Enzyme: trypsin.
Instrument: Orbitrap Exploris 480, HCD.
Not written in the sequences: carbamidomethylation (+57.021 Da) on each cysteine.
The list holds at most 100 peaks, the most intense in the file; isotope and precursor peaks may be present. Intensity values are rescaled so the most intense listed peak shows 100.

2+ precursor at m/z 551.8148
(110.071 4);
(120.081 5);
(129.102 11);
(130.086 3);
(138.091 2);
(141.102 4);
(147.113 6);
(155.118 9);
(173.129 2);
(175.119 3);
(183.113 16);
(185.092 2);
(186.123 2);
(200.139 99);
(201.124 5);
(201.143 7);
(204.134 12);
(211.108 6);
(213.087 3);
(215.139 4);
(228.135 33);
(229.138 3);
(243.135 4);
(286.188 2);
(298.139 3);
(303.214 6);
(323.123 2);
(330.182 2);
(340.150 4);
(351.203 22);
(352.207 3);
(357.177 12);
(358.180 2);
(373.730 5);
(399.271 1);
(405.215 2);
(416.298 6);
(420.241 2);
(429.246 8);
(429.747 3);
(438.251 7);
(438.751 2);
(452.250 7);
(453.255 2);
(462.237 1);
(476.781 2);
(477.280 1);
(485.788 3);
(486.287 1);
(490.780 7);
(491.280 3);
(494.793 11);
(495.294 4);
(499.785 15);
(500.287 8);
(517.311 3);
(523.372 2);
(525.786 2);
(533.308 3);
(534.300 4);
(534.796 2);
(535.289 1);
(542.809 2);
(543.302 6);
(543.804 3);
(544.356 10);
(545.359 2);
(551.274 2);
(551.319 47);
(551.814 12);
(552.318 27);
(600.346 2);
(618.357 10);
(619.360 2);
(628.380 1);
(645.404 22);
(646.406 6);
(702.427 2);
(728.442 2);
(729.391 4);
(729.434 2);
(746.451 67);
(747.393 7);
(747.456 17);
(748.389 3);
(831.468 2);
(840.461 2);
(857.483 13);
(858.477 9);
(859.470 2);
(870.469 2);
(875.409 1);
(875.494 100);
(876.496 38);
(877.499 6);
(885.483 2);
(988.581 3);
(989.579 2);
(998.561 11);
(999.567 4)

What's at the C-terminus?
K, that is, lysine.

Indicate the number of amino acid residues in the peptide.
9 residues long.

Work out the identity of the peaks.
ion	m/z
y1-H2O+	129.102
y1-NH3+	130.086
y1+	147.113
a2+	200.139
a2+ 13C	201.143
b2-NH3+	211.108
int. LE-CO	215.139
b2+	228.135
b2+ 13C	229.138
int. LE	243.135
y2-NH3+	286.188
y2+	303.214
b3-NH3+	340.150
b3+	357.177
b3+ 13C	358.180
y6++	373.730
y3-NH3+	399.271
y3+	416.298
y7-H2O++	429.246
y7-H2O++ 13C	429.747
y7++	438.251
y7++ 13C	438.751
y8-H2O++	485.788
y8-H2O++ 13C	486.287
y8++	494.793
y8++ 13C	495.294
prec-H2O++	542.809
prec-NH3++	543.302
prec-NH3++ 13C	543.804
y4+	544.356
y4+ 13C	545.359
prec++	551.814
y5-NH3+	628.380
y5+	645.404
y5+ 13C	646.406
y6-H2O+	728.442
y6+	746.451
y6+ 13C	747.456
y7-H2O+	857.483
y7+	875.494
y7+ 13C	876.496
y7+ 13C2	877.499
y8+	988.581
y8+ 13C	989.579

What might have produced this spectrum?
#1 NLETTQIRK [confident, 99%]

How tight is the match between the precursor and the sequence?
The expected m/z is 551.8144, making the error +0.7 ppm.